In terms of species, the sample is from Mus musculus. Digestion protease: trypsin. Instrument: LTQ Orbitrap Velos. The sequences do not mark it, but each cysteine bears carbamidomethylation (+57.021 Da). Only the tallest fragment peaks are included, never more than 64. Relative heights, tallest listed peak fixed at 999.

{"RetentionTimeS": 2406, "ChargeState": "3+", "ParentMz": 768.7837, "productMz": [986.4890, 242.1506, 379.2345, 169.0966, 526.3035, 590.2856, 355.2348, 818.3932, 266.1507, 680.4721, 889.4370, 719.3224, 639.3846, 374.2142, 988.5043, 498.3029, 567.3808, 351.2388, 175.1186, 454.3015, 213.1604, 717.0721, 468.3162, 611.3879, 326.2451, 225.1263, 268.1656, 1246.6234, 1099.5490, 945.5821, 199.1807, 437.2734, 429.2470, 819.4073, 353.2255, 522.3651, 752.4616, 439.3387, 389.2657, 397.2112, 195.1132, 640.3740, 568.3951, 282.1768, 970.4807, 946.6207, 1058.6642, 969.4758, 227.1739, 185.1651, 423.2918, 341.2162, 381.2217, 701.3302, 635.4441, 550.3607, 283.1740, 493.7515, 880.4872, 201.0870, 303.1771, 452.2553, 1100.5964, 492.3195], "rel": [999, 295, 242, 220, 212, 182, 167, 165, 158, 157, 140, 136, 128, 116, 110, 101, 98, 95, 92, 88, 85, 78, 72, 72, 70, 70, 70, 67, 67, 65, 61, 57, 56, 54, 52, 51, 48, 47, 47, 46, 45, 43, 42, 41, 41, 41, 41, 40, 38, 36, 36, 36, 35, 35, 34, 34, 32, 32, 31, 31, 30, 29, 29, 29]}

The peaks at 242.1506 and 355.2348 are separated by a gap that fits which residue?
For a gap of 113.0842, the match is leucine or isoleucine (L/I), with residue mass 113.0841.

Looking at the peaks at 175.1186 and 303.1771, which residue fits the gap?
Taking the difference yields 128.0585, in agreement with glutamine (Q), residue mass 128.0586.

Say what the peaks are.
| m/z | ion |
|---|---|
| 169.0966 | internal-PA |
| 175.1186 | y1 |
| 185.1651 | internal-LV-CO |
| 195.1132 | internal-PP |
| 199.1807 | internal-LL-CO |
| 201.0870 | internal-EA |
| 213.1604 | internal-LV |
| 225.1263 | b2-NH3 |
| 227.1739 | internal-LL |
| 242.1506 | b2 |
| 266.1507 | internal-PPA |
| 268.1656 | internal-PAV |
| 303.1771 | y2 |
| 326.2451 | internal-LVL |
| 341.2162 | internal-QLV |
| 355.2348 | b3 |
| 374.2142 | y3 |
| 379.2345 | internal-LPPA |
| 429.2470 | internal-PALF |
| 437.2734 | b4-NH3 |
| 454.3015 | b4 |
| 493.7515 | y9^2 |
| 526.3035 | internal-PPALF |
| 550.3607 | b5-NH3 |
| 567.3808 | b5 |
| 590.2856 | y5 |
| 639.3846 | internal-PPALFI |
| 680.4721 | b6 |
| 701.3302 | y6-H2O |
| 719.3224 | y6 |
| 818.3932 | y7 |
| 889.4370 | y8 |
| 969.4758 | y9-NH3 |
| 970.4807 | y9-NH3 iso1 |
| 986.4890 | y9 |
| 1246.6234 | y11 |

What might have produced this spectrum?
LQLVLLPPALFIPAVESEAQR
Confidence in the match: 99%

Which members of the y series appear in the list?
y1, y2, y3, y5, y6, y7, y8, y9 and y11.

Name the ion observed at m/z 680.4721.
The ion observed at m/z 680.4721 is b6. It represents the first 6 residues (LQLVLL), charge 1+.